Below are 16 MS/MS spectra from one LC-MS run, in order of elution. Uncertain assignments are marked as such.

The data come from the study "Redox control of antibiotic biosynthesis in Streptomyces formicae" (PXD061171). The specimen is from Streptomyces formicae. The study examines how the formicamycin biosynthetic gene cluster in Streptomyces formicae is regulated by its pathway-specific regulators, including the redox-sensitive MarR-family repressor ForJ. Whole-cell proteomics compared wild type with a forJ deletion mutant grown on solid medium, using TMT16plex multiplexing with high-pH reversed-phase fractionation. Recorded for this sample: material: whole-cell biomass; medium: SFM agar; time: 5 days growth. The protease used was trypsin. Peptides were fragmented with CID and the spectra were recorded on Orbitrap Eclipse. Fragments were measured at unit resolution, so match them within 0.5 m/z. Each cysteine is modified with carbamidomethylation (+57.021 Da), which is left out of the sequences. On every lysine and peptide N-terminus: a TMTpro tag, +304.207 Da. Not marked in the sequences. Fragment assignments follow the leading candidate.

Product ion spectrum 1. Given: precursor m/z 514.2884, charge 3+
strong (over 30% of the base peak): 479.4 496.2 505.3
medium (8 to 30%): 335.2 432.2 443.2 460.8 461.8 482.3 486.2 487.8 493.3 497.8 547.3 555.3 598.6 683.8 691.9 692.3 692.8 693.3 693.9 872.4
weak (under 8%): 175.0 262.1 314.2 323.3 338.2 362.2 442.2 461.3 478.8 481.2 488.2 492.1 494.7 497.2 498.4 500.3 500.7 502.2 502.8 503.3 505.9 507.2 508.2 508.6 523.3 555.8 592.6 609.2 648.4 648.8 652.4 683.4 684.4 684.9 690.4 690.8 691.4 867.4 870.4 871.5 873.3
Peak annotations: {"175.0": "y1", "432.2": "y4", "547.3": "y5", "872.4": "y8", "442.2": "b1", "335.2": "b3^2", "497.8": "b6^2", "555.3": "b7^2", "648.4": "b9^2", "683.8": "b10^2", "652.4": "b3-NH3", "873.3": "y8 13C"}
Candidate sequences:
#1 HARPLDDSVAR (85%)
Modified residues: only the fixed ones
Chemical formula: C59[13C]7H110N20[15N]2O20
Source protein: Uncharacterized protein (KY5_2432, A0A291Q6N6)

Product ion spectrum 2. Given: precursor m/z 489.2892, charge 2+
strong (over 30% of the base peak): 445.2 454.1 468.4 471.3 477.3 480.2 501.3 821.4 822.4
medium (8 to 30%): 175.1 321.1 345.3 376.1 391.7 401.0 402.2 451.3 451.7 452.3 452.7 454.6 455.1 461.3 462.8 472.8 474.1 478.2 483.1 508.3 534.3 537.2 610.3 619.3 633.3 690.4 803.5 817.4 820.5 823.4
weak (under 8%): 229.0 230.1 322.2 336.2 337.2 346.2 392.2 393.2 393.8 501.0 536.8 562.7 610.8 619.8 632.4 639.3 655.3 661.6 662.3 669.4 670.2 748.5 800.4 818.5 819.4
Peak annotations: {"175.1": "y1", "501.3": "y5", "477.3": "b2", "534.3": "b3", "690.4": "b5", "803.5": "b6", "480.2": "parent-H2O^2", "478.2": "b2 13C"}
Candidate sequences:
#1 GDGGVLR (35%)

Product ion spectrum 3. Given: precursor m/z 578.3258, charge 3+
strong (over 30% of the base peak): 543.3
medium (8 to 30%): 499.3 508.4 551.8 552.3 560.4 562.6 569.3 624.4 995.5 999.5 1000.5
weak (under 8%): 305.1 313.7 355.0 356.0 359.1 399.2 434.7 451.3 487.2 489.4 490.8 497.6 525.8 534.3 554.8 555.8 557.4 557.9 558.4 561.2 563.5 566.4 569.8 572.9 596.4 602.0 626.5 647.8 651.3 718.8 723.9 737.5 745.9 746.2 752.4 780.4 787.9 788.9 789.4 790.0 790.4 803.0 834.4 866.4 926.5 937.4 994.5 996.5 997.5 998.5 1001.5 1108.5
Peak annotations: none
Candidate sequences: no reliable match

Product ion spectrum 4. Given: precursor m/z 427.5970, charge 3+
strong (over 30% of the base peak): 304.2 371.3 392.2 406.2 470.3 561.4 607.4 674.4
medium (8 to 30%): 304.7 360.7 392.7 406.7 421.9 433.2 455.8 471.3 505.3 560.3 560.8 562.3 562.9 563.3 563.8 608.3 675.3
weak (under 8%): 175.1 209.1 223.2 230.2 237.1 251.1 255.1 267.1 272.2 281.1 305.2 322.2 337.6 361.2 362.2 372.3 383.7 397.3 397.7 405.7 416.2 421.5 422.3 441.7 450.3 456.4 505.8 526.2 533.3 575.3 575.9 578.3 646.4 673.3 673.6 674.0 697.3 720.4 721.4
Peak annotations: {"175.1": "y1", "272.2": "y2", "371.3": "y3", "470.3": "y4", "607.4": "y5", "304.2": "y5^2", "720.4": "y6", "360.7": "y6^2", "433.2": "b2", "561.4": "b3", "674.4": "b4", "406.2": "b5^2", "455.8": "b6^2", "505.3": "b7^2", "421.9": "parent-H2O^3", "372.3": "y3 13C", "471.3": "y4 13C", "562.3": "b3 13C", "608.3": "y5 13C", "675.3": "b4 13C", "721.4": "y6 13C"}
Candidate sequences:
#1 GAQLHVVPR (90%)
Modified residues: only the fixed ones
Chemical formula: C51[13C]7H98N16[15N]2O14

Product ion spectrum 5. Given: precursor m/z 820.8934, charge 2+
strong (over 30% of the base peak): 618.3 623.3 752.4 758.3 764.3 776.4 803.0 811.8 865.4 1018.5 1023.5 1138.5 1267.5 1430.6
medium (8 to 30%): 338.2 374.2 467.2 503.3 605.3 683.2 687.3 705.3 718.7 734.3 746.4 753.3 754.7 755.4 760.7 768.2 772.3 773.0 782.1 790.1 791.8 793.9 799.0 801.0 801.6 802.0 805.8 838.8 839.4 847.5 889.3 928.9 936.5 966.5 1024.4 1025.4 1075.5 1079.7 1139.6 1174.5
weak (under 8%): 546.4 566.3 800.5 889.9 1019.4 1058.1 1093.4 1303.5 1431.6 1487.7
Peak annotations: none
Candidate sequences: unknown

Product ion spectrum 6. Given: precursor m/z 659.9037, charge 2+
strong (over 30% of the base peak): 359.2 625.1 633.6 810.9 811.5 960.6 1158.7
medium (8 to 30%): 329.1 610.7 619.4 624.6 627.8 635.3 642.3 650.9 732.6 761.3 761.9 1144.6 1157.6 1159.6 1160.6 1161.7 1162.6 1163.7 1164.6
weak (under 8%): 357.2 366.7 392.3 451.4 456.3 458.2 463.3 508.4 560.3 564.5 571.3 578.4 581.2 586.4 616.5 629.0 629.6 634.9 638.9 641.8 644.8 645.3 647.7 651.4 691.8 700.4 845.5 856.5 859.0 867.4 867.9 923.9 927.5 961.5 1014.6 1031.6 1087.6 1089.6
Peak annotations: {"359.2": "y3", "700.4": "y6", "619.4": "b4", "732.6": "b5", "845.5": "b6", "960.6": "b7", "1031.6": "b8", "1144.6": "b9", "456.3": "y4-H2O", "650.9": "parent-H2O^2", "961.5": "b7 13C"}
Candidate sequences:
#1 GSVALLDAIR (70%)

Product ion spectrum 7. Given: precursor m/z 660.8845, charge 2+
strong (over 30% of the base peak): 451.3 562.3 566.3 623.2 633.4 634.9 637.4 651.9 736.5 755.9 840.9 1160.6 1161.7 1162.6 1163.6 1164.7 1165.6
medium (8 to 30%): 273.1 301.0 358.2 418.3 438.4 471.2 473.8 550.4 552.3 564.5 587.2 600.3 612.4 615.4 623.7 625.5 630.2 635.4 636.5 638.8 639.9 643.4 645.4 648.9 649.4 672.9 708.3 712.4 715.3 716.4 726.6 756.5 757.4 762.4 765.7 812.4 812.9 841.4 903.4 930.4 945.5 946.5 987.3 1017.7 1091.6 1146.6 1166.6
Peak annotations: {"903.4": "y8", "418.3": "b1", "649.4": "b3", "762.4": "b4", "946.5": "b6", "1017.7": "b7", "1146.6": "b8", "358.2": "y3-NH3", "550.4": "a2", "651.9": "parent-H2O^2"}
Candidate sequences:
#1 LCALLAAER (75%)

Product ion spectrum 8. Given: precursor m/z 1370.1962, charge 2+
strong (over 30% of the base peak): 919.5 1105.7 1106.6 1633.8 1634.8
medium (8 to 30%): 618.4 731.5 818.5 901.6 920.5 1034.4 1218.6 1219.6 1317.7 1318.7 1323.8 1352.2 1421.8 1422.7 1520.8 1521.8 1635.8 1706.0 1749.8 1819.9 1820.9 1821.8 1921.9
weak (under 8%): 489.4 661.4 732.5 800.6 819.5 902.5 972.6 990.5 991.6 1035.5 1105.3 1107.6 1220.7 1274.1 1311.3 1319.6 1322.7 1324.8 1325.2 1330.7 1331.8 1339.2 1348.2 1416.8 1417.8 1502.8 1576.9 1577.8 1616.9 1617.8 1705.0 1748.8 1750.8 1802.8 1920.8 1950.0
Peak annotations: none
Candidate sequences: no reliable match

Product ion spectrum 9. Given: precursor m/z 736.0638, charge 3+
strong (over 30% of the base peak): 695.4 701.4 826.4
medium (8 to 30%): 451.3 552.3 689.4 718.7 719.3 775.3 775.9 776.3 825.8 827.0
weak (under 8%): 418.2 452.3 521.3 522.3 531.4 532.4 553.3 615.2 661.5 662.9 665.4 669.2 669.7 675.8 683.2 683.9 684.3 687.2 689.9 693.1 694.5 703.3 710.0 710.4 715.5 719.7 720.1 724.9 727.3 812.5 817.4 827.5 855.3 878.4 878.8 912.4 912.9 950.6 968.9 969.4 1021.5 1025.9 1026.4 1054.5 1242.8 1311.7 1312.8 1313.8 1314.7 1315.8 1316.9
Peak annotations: none
Candidate sequences: unassigned

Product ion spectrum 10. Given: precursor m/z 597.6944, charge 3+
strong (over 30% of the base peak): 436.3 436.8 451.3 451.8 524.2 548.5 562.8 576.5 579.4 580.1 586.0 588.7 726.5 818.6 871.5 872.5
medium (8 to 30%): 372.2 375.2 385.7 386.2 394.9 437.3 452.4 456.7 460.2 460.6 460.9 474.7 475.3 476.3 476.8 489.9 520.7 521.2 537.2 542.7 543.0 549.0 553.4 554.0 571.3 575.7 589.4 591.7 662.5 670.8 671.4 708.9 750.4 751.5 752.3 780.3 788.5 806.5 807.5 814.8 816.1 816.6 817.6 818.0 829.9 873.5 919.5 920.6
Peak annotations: none
Candidate sequences: no confident match

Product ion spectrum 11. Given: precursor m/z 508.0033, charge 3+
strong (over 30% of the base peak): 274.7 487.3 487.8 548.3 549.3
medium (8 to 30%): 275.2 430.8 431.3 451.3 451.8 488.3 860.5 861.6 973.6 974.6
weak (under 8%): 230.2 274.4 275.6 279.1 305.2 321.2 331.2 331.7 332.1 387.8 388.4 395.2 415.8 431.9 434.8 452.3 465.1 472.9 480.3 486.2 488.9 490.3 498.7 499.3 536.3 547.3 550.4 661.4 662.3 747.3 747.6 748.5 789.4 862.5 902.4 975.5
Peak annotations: none
Candidate sequences: unassigned

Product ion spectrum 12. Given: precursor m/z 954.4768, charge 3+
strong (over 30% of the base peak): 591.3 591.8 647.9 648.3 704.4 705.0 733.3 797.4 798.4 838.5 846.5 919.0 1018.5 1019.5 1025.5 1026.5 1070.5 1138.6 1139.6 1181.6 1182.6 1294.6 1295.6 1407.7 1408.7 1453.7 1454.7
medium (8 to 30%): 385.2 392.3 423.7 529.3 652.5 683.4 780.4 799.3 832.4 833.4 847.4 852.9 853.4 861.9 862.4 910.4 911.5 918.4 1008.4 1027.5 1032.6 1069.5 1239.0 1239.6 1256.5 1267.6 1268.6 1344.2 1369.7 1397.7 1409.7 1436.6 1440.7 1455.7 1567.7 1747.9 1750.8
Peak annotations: none
Candidate sequences: no reliable match

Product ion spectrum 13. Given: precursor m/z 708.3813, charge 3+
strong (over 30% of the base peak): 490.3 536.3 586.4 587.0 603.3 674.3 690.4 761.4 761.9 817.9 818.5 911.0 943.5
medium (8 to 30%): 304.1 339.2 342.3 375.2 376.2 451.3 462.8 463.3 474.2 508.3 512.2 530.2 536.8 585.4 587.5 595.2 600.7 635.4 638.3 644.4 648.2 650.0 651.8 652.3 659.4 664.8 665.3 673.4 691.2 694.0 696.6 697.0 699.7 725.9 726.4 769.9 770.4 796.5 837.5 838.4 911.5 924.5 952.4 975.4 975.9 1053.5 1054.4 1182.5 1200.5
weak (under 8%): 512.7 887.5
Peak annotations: none
Candidate sequences: no peptide assigned

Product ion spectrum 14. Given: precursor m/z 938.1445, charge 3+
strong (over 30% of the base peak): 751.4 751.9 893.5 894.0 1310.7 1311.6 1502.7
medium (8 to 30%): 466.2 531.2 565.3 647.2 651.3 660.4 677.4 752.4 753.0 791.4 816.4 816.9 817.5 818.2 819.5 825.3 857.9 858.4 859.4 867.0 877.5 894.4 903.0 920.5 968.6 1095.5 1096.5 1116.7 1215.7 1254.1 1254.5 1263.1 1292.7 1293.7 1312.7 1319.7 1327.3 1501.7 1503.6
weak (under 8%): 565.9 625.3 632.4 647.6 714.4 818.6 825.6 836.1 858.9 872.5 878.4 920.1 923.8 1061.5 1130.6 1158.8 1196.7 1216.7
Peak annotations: none
Candidate sequences: no confident match

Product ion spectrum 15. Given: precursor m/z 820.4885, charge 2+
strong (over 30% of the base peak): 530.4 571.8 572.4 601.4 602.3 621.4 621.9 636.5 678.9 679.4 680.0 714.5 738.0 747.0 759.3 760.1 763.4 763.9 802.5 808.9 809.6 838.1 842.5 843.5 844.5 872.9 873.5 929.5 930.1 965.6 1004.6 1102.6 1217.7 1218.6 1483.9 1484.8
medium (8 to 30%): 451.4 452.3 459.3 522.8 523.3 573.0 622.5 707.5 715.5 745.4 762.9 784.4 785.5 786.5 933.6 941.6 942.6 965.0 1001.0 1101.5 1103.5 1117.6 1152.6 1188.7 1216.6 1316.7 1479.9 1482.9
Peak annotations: none
Candidate sequences: no confident match

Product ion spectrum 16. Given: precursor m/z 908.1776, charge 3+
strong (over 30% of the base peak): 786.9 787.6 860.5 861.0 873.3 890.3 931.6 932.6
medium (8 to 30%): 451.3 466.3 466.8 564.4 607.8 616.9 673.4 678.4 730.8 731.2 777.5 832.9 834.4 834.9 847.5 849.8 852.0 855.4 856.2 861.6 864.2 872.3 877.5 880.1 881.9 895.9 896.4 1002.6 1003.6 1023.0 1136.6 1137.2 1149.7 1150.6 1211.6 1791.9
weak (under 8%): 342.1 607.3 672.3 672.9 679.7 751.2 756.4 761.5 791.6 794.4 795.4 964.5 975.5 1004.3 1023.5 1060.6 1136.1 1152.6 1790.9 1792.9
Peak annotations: none
Candidate sequences: no reliable match